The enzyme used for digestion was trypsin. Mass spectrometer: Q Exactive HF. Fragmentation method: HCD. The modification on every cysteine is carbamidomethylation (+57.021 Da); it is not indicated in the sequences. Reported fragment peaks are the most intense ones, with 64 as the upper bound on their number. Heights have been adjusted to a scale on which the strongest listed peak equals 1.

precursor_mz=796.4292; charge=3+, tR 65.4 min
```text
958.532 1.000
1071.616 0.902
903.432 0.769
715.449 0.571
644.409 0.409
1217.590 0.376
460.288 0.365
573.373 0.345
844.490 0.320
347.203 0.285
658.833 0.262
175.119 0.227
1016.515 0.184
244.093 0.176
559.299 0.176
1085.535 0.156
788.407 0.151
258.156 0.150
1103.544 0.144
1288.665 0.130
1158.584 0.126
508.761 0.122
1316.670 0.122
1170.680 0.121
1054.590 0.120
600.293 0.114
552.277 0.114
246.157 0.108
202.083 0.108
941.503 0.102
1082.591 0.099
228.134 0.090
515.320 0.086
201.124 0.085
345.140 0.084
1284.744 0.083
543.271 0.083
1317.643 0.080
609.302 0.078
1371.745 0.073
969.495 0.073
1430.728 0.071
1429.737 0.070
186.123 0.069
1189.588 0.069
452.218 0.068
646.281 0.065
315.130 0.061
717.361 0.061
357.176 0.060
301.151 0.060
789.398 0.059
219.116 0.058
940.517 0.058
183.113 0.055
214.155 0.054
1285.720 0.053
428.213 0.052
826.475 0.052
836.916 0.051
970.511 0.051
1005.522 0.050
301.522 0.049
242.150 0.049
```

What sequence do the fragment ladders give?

Precursor m/z = 796.4292, charge = 3+, neutral mass = 2386.266 Da.

y series, read from the C-terminus, beginning at water plus a proton (19.018):
y1 175.119: +156.101 = R
y2 246.157: +71.038 = A
y3 347.203: +101.046 = T
y4 460.288: +113.085 = L/I
y5 573.373: +113.085 = L/I
y6 644.409: +71.036 = A
y7 715.449: +71.040 = A
y8 844.490: +129.041 = E
y9 958.532: +114.042 = N
y10 1071.616: +113.084 = L/I
y11 1170.680: +99.064 = V
y13 1371.745: +201.065 = a gap that may be N + S (this step gives no order)
Remaining mass between the last y ion and MH+: 1015.53 = unidentified residues

Stepping through the b ions from the N-terminus, beginning from a proton (1.007):
b2 258.156: +257.149 = a gap that may be E + K, or R + T (this step gives no order)
b(n) 559.299: +301.143 = unidentified residues
b(n) 717.361: +158.062 = a gap that may be A + S, or G + T (this step gives no order)
b(n) 788.407: +71.046 = A
b(n) 903.432: +115.025 = D
b(n) 1016.515: +113.083 = L/I
b(n) 1103.544: +87.029 = S
b(n) 1217.590: +114.046 = N
b(n) 1316.670: +99.080 = V
b(n) 1429.737: +113.067 = L/I

From these steps alone: (257.149 Da)(301.143 Da)(158.062 Da)ADLSNVLNEAALLTAR. L is written for L/I.

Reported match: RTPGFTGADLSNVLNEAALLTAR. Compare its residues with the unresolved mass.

Gap 257.149 -> RT (257.149)
Gap 301.143 -> PGF (301.143)
Gap 158.062 -> TG (158.069)
Its calculated mass is 2386.260 Da, and the precursor gives 2386.266.

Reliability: 99%
Fragment ions: y(1) = 175.119, internal-LS-H2O = 183.113, internal-LS = 201.124, internal-SN = 202.083, internal-LN = 228.134, internal-NE = 244.093, y(2) = 246.157, b(2) = 258.156, internal-SNV = 301.151, internal-NEA = 315.130, internal-TGAD = 345.140, y(3) = 347.203, internal-LNE = 357.176, internal-LNEA = 428.213, b(9) 2+ = 452.218, y(4) = 460.288, b(10) 2+ = 508.761, b(11)-H2O 2+ = 543.271, b(11) 2+ = 552.277, b(5) = 559.299, y(5) = 573.373, b(12)-H2O 2+ = 600.293, b(12) 2+ = 609.302, y(6) = 644.409, b(13) 2+ = 658.833, y(7) = 715.449, b(7) = 717.361, b(8) = 788.407, y(8)-H2O = 826.475, b(16) 2+ = 836.916, y(8) = 844.490, b(9) = 903.432, y(9)-H2O = 940.517, y(9)-NH3 = 941.503, y(9) = 958.532, b(10) = 1016.515, y(10)-NH3 = 1054.590, y(10) = 1071.616, b(11)-H2O = 1085.535, b(11) = 1103.544, y(11) = 1170.680, b(12) = 1217.590, a(13) = 1288.665, b(13) = 1316.670, y(13) = 1371.745, b(14) = 1429.737